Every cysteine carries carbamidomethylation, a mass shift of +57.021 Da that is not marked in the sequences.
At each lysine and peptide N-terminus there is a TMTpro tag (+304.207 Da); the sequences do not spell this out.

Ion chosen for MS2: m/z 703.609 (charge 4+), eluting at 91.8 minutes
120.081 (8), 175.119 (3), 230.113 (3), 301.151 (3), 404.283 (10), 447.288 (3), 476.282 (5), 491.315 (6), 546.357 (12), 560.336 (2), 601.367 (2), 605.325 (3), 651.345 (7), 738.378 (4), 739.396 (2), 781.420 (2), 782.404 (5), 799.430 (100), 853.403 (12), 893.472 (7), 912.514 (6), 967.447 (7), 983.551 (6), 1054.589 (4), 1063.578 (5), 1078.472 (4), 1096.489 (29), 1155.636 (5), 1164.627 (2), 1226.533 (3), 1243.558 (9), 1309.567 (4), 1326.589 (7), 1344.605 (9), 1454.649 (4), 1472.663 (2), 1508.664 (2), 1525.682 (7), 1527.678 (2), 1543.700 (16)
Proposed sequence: VSCSDNEFTQALTAAIPPESLTR
Probability: 0.99
Next best: none found
Mods: only the fixed ones
Explained intensity: 87%
Backbone bonds with an ion: 19 of 22
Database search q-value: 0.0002
Protein: MICOS complex subunit Mic60 (Immt, Q3KR86)
Location: 553-575
Organism: Rattus norvegicus
Residues the ladder does not order: S20-T22
Peak identities: {"799.430": "y7", "1096.489": "b7", "1543.700": "b11", "853.403": "b5", "404.283": "b1", "1243.558": "b8", "1344.605": "b9", "120.081": "imm F", "1326.589": "b9-H2O", "1525.682": "b11-H2O", "967.447": "b6", "651.345": "b3", "912.514": "y8", "491.315": "b2", "983.551": "y9", "782.404": "y7-NH3", "476.282": "y4", "1155.636": "y11", "1454.649": "b10-H2O", "1078.472": "b7-H2O", "738.378": "b4", "1054.589": "y10", "1226.533": "b8-NH3", "230.113": "internal TQ", "605.325": "y5", "175.119": "y1", "301.151": "internal TQA", "781.420": "y7-H2O", "1472.663": "b10"}

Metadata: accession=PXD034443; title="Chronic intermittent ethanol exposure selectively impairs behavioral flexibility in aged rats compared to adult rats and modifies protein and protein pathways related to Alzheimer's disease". Organism of origin: Rattus norvegicus. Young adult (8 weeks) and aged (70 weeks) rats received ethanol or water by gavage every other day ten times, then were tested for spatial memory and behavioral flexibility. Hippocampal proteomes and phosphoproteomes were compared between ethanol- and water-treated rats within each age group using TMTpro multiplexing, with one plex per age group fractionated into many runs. Sample conditions: material: hippocampus; time: young adult (8 weeks old at start); tmt mix: ethanol gavage and water gavage rats; fraction: 24. The sample was digested using trypsin. Spectra were acquired on Q Exactive HF.